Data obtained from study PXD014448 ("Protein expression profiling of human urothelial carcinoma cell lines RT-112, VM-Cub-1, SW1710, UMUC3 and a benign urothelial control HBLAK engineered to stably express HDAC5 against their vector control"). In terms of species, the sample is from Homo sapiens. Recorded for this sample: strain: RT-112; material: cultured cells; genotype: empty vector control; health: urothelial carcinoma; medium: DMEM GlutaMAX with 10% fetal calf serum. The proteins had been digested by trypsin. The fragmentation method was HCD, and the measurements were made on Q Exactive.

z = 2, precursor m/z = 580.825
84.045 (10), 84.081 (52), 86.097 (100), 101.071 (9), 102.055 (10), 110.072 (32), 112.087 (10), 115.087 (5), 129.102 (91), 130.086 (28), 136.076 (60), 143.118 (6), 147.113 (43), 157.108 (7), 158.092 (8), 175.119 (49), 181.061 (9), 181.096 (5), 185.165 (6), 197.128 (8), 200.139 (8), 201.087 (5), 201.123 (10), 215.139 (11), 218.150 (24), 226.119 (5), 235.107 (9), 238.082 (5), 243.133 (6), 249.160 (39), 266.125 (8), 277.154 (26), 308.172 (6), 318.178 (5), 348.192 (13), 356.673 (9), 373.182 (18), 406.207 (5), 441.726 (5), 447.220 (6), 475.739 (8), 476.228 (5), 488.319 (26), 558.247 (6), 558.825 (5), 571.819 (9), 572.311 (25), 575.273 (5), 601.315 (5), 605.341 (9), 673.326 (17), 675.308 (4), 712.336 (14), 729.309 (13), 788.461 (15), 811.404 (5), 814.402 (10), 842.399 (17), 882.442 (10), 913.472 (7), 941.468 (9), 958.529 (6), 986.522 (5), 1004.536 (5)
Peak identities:
y1 +R	175.119
y4 +LSL	488.319
y7 +KGD	788.461
y9 +TD	1004.536
b3 +RTD	373.182
b6 +KGD	673.326
b9 +LSL	986.522
y1-H2O	157.108
y1-NH3	158.092
a9	958.529
p-H2O²⁺	571.819
p-NH3²⁺	572.311
K-NH3 immonium	84.081
L/I immonium	86.097
R-NH3 immonium	112.087
ID: RTDKGDLSLR [probable, 90%]
Theoretical neutral mass: 1159.6309 Da | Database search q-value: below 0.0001 | Species: Homo sapiens